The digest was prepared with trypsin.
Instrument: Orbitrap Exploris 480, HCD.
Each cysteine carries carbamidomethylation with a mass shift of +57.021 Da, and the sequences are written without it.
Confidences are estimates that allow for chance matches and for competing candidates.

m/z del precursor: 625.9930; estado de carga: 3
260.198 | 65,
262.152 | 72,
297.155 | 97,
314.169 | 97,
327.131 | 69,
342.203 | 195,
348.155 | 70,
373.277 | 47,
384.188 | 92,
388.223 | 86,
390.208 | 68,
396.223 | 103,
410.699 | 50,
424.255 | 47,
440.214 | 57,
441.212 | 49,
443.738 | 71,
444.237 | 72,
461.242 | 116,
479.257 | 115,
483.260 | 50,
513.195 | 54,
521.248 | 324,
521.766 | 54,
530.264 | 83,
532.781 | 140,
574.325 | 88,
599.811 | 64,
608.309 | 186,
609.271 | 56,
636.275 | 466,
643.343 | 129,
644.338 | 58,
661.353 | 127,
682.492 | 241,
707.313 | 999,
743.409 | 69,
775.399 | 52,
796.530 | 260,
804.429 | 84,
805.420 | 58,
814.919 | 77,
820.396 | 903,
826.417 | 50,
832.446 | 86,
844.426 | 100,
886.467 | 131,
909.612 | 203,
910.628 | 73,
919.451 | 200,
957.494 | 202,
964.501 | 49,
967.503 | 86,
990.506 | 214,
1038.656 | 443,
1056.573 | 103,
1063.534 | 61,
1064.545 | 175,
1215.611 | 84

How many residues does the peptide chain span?
It has 17 residues.

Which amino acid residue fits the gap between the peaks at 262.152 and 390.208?
The observed gap, 128.056, agrees with the residue mass of glutamine (Q), 128.059.

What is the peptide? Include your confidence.
IAEFLSPQAVIADMQSR
Certainty: secure

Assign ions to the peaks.
- y2, 262.152
- y3, 390.208
- y4, 521.248
- y5, 636.275
- y6, 707.313
- y7, 820.396
- y7++, 410.699
- y8, 919.451
- y9, 990.506
- y11, 1215.611
- y11++, 608.309
- b3, 314.169
- b4, 461.242
- b5, 574.325
- b6, 661.353
- b8, 886.467
- b9, 957.494
- b10, 1056.573
- b6-H2O, 643.343
- int(PQA), 297.155
- int(AEF), 348.155
- int(SPQA), 384.188
- int(PQAV), 396.223

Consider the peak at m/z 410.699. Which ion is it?
m/z 410.699 is y7++: the last 7 residues (IADMQSR), charge 2+.

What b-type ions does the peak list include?
b3, b4, b5, b6, b8, b9 and b10.